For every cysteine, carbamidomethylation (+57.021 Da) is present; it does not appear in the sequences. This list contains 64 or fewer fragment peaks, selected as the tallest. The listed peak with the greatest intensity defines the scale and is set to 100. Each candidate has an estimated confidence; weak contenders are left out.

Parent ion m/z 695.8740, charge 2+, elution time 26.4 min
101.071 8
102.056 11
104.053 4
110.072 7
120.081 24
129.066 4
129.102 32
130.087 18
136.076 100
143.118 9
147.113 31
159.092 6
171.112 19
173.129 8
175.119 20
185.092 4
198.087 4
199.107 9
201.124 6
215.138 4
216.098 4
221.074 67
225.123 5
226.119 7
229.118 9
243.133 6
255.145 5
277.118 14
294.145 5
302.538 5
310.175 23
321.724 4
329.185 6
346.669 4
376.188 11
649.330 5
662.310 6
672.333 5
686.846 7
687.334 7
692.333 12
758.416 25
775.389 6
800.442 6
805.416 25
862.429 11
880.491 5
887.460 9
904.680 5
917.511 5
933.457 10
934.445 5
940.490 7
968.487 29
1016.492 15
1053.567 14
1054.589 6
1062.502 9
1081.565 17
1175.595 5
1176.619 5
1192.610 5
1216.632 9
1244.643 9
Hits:
- RTESFALYIYK [very high]
Modified residues: none
Theoretical neutral mass: 1389.7293 Da
Backbone bonds with an ion: 6 of 10
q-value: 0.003
Source protein: Histone H2B (BN1205_038620, A0A0F7UNS9)
Position in protein: 30-40
Peaks accounted for:
102.056,imm. E
120.081,imm. F
129.102,y1-H2O
130.087,y1-NH3
136.076,imm. Y
147.113,y1
310.175,y2
346.669,b6^2
692.333,b6
805.416,b7
917.511,y7
940.490,a8
968.487,b8
1053.567,a9
1081.565,b9
1216.632,y10-H2O
1244.643,b10

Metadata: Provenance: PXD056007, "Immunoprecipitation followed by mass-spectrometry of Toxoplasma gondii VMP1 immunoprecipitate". Sample organism: Toxoplasma gondii RH. Sample details: strain: RH TIR1; material: tachyzoites grown in human foreskin fibroblasts; genotype: VMP1 auxin-inducible degron, HA-tagged; treatment: no auxin (IAA); time: 48 h post-infection; extract: anti-HA immunoprecipitate. Protease for the digest: trypsin. Note that the data were acquired on Q Exactive HF with HCD fragmentation.